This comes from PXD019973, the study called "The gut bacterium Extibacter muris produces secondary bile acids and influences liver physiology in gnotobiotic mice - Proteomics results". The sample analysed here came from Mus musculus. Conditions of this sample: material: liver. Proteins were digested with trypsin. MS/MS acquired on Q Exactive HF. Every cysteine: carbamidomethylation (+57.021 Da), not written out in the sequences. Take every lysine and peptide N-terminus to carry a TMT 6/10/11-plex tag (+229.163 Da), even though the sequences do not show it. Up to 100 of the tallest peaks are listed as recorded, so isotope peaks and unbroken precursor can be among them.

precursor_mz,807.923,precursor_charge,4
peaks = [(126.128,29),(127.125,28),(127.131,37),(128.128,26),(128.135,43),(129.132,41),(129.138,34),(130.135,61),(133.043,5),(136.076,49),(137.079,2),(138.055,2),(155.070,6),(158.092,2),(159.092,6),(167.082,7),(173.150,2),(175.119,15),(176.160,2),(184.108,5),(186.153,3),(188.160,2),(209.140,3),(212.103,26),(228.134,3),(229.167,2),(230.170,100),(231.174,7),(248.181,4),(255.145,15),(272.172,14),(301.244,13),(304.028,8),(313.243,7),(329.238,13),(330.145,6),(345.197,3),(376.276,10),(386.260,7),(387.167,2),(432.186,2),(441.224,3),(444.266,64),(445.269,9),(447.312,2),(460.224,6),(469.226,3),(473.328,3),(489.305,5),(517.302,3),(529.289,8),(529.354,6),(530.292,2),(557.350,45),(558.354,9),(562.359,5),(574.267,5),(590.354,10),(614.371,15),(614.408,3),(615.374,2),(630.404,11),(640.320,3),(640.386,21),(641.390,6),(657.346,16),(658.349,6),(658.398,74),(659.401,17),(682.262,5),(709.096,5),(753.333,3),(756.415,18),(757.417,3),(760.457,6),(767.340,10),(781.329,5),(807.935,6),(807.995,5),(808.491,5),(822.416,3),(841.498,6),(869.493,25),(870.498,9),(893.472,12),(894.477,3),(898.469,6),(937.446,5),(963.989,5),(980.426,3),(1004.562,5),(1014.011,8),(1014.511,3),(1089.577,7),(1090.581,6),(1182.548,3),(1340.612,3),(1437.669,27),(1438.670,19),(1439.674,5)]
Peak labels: 175.119 [y1]; 272.172 [y2]; 529.289 [y4]; 657.346 [y5]; 756.415 [y6]; 893.472 [y7]; 1182.548 [y9]; 1340.612 [y11]; 1437.669 [y12]; 1014.011 [y15++]; 329.238 [b1]; 444.266 [b2]; 557.350 [b3]; 658.398 [b4]; 869.493 [b6]; 1089.577 [b8]; 158.092 [y1-NH3]; 255.145 [y2-NH3]; 441.224 [y3-NH3]; 640.320 [y5-NH3]; 640.386 [b4-H2O]; 301.244 [a1]; 529.354 [a3]; 630.404 [a4]; 841.498 [a6]; 184.108 [int PN-CO]; 212.103 [int PN]; 228.134 [int VQ]; 432.186 [int PNYG]; 489.305 [int MK]; 590.354 [int TMK]; 682.262 [int PGTCEH]; 133.043 [C(cam) immonium]; 136.076 [Y immonium]; 159.092 [W immonium]; 230.170 [cleaved tag]; 126.128 [tag reporter]; 127.125 [tag reporter]; 127.131 [tag reporter]; 128.128 [tag reporter]; 128.135 [tag reporter]; 129.132 [tag reporter]; 129.138 [tag reporter]; 130.135 [tag reporter]; 137.079 [Y immonium isotope]; 231.174 [cleaved tag isotope]; 445.269 [b2 isotope]; 530.292 [y4 isotope]; 558.354 [b3 isotope]; 641.390 [b4-H2O isotope]; 658.349 [y5 isotope]; 659.401 [b4 isotope]; 757.417 [y6 isotope]; 870.498 [b6 isotope]; 894.477 [y7 isotope]; 1014.511 [y15++ isotope]; 1090.581 [b8 isotope]; 1438.670 [y12 isotope]; 1439.674 [y12 2nd isotope]
Candidate sequences:
- VDLTPNYGLTMKPGTCEHVQAWPR: 0.99
Modifications: only the fixed ones
Share of listed intensity explained: 84%
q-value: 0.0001
Organism: Mus musculus
Precursor neutral mass: 3227.663 Da
Order taken from the database: P5-N6, Y7-G8, T10-K12, G14-T15, C16-E17, A21-W22